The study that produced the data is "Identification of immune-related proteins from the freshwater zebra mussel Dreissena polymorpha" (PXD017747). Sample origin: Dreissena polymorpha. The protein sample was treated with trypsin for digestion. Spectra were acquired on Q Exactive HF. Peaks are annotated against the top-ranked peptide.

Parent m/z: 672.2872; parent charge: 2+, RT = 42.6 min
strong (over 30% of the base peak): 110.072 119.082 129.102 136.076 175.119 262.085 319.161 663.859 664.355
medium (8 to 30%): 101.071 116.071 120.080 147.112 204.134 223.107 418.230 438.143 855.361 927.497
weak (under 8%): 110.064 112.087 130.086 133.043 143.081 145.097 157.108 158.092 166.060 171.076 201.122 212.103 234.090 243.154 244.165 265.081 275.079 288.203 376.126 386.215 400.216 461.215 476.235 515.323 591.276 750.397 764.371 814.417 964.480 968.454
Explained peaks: y1-18 = 129.102 | y3 = 319.161 | b2 = 262.085 | Imm-Y = 136.076 | y2 = 204.134 | y7 = 855.361 | y4 = 418.230 | y1 = 147.112 | int. C(cam)NY = 438.143 | y1-17 = 130.086 | y8 = 968.454 | b3 = 376.126 | y4-18 = 400.216 | Imm-C(cam) = 133.043 | a2 = 234.090
Plausible peptides:
#1 TC(cam)NLC(cam)NYVN(deam)GK [99%]
Modified residues: carbamidomethylation on C2, carbamidomethylation on C5 and deamidation on N9 | Calculated mass: 1342.5646 Da | Mass error: -3.5 ppm | Matched intensity: 37% | Bonds covered: 7 of 10 | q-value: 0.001 | Residues whose order the peaks leave open: T1-C2, C5-Y7